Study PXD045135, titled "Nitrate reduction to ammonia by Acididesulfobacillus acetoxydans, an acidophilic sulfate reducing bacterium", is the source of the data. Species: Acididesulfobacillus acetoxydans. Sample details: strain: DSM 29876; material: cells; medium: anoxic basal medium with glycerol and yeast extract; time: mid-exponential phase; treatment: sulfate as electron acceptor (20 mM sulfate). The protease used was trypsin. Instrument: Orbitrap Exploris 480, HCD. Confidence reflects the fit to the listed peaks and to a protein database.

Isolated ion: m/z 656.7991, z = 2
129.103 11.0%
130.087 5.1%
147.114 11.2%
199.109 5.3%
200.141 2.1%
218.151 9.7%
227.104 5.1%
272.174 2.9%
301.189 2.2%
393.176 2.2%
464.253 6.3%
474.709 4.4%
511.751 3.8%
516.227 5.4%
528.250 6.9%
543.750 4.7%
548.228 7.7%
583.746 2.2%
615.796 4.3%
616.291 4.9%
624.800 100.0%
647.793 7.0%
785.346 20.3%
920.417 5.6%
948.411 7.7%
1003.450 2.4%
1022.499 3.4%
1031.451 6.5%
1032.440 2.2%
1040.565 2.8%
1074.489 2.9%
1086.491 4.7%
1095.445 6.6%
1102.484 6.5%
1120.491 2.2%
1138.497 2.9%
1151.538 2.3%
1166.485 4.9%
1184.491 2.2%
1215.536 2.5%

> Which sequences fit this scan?
* PESERADYM(ox)AK [firm]

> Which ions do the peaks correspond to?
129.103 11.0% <y1-H2O>
130.087 5.1% <y1-NH3>
147.114 11.2% <y1>
199.109 5.3% <a2>
200.141 2.1% <y2-H2O>
218.151 9.7% <y2>
227.104 5.1% <b2>
272.174 2.9% <unknown>
301.189 2.2% <y3-CH4SO>
393.176 2.2% <b7^2+>
464.253 6.3% <y4-CH4SO>
474.709 4.4% <b8^2+>
511.751 3.8% <y9-CH4SO^2+>
516.227 5.4% <unknown>
528.250 6.9% <y4>
543.750 4.7% <y9^2+>
548.228 7.7% <b9^2+>
583.746 2.2% <b10^2+>
615.796 4.3% <unknown>
616.291 4.9% <unknown>
624.800 100.0% <p-CH4SO^2+>
647.793 7.0% <p-H2O^2+>
785.346 20.3% <b7>
920.417 5.6% <a8>
948.411 7.7% <b8>
1003.450 2.4% <unknown>
1022.499 3.4% <y9-CH4SO>
1031.451 6.5% <b9-CH4SO>
1032.440 2.2% <unknown>
1040.565 2.8% <unknown>
1074.489 2.9% <unknown>
1086.491 4.7% <y9>
1095.445 6.6% <b9>
1102.484 6.5% <b10-CH4SO>
1120.491 2.2% <unknown>
1138.497 2.9% <unknown>
1151.538 2.3% <y10-CH4SO>
1166.485 4.9% <b10>
1184.491 2.2% <unknown>
1215.536 2.5% <y10>

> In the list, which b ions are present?
b2, b7, b8, b9 and b10.

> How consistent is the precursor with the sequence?
m/z calculated: 656.7955. Resulting error: +5.4 ppm.